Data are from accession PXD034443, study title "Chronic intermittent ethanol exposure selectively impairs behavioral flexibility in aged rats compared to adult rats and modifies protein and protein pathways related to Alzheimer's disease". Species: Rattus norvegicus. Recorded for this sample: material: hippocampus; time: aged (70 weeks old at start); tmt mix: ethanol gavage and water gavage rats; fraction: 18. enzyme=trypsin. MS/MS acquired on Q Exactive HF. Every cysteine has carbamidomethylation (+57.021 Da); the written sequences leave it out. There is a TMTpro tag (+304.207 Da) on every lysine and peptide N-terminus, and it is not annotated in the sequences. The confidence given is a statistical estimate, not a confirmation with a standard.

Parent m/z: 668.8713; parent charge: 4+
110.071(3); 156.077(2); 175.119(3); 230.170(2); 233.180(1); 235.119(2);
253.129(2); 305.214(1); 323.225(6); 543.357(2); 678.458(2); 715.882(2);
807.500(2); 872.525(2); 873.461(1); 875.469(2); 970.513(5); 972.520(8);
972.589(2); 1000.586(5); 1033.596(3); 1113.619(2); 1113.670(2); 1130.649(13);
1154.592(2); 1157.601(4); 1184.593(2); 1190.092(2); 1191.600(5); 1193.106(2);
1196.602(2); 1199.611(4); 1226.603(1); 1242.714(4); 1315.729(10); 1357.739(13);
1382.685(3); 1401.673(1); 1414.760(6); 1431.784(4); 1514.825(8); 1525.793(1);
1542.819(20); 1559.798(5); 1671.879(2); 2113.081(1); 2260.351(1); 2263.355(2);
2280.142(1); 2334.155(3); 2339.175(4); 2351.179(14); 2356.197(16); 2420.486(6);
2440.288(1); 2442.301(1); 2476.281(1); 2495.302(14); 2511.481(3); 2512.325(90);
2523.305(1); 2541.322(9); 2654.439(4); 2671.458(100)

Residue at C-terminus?
Arginine, symbol R.

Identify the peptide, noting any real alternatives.
- RVPSQQIEDGQPPEEAKR - 99%

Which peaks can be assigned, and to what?
175.12: y1, 305.21: intact tag, 543.36: b2-NH3, 678.46: y3, 715.88: y10++, 807.50: y4, 872.53: b5, 972.59: a6, 1000.59: b6, 1033.60: y6, 1113.62: y7-NH3, 1113.67: b7, 1130.65: y7, 1242.71: b8, 1315.73: y9, 1357.74: b9, 1414.76: b10, 1514.83: a11, 1525.79: b11-NH3, 1542.82: b11, 1559.80: y11, 2113.08: y16